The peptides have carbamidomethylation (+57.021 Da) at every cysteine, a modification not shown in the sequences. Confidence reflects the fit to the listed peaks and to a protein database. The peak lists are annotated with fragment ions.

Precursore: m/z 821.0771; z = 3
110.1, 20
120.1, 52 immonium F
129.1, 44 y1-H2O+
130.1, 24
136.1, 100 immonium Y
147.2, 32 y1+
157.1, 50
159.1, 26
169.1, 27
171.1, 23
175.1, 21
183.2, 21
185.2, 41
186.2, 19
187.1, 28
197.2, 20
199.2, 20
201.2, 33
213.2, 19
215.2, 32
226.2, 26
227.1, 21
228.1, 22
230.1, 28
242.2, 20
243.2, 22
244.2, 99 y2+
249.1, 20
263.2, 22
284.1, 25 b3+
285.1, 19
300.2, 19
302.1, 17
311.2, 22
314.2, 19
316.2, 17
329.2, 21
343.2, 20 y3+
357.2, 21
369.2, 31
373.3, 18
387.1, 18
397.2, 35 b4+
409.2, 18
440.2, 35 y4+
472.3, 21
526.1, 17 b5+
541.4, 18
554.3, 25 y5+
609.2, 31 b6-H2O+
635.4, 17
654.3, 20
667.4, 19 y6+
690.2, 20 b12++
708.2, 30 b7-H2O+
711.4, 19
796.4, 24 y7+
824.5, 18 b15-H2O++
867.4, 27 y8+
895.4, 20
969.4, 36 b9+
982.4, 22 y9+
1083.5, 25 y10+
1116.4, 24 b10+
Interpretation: EN(-nh3)GIETVKDFVYTDAELNPVPK
Est. probability: 70%
Alternatives: nothing close
Measured neutral mass: 2460.209 Da

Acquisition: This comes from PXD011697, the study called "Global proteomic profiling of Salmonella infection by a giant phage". The sample comes from Salmonella phage SPN3US. The sample: material: cells; medium: M9CA medium with glucose. Digestion protease: trypsin. Mass spectrometer used: Orbitrap Fusion Lumos. Low-resolution MS/MS; allow 0.5 m/z on fragment masses.